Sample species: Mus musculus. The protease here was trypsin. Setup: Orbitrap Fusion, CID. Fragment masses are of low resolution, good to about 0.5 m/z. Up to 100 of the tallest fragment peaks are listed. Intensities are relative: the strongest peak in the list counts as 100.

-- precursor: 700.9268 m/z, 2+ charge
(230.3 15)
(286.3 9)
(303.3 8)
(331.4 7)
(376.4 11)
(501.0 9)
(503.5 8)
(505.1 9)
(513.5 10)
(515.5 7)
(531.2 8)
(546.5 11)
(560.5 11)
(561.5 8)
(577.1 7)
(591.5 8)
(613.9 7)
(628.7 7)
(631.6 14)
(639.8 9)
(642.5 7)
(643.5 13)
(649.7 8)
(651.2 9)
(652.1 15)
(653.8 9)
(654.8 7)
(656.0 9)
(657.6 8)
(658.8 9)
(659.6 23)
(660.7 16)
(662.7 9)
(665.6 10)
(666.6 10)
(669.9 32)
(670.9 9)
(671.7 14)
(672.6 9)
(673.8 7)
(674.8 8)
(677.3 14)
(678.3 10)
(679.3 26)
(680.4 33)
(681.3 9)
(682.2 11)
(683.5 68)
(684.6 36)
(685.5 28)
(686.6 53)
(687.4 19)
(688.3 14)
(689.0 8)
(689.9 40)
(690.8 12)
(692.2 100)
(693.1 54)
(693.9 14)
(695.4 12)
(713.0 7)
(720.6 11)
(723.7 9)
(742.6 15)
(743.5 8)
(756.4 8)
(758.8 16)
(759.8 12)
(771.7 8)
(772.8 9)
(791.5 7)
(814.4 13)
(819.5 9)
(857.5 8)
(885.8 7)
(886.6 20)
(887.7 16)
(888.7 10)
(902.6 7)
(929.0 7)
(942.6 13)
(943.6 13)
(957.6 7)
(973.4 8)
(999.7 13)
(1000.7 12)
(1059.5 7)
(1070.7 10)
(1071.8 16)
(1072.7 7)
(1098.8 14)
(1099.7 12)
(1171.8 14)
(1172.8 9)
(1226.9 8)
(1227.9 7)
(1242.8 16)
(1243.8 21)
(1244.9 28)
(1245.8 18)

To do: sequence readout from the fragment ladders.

The precursor appears at m/z 700.9268 with charge 2+; its neutral mass is 1399.839 Da.

The y series goes from the C-terminus, and its starting value is water plus a proton (19.018):
y? 515.5: +496.5 = residues not identified by this step
y? 643.5: +128.0 = Q
y? 742.6: +99.1 = V
y? 942.6: +200.0 = a gap that could be A + E, or L/I + S, or T + V
y? 1070.7: +128.1 = Q
From the final y ion to the full peptide (MH+): 330.1 = T with the terminal +229.16

b series from the N-terminal end, starting value H+ (1.007):
b1 331.4: +330.4 = T with the terminal +229.16
b3 546.5: +215.1 = a gap that could be N + T, or Q + S
b4 659.6: +113.1 = L/I
b5 758.8: +99.2 = V
b6 886.6: +127.8 = Q
b7 999.7: +113.1 = L/I
b8 1098.8: +99.1 = V
b9 1226.9: +128.1 = Q
Between the last b ion and the whole peptide (MH+ - H2O): 155.9 = R

b 546.5 plus y 942.6 differs from the neutral mass plus two protons by 87.2 = S

Assigned peptide [+229.1629]-TQSIVQLVQR, theoretical mass 1399.835 Da. Telling L from I takes more than these masses.

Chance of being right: 99%
Peak identities: y2-NH3 at 286.3; y2 or a1 at 303.3; b1 at 331.4; y4 at 515.5; b3 at 546.5; a4 at 631.6; b4-NH3 at 642.5; y5 at 643.5; b4 at 659.6; prec-H2O++ at 692.2; y6 at 742.6; y6 isotope at 743.5; b5 at 758.8; b6 at 886.6; y8 at 942.6; b7 at 999.7; y9 at 1070.7; b8 at 1098.8; b8 isotope at 1099.7; b9 at 1226.9; b9 isotope at 1227.9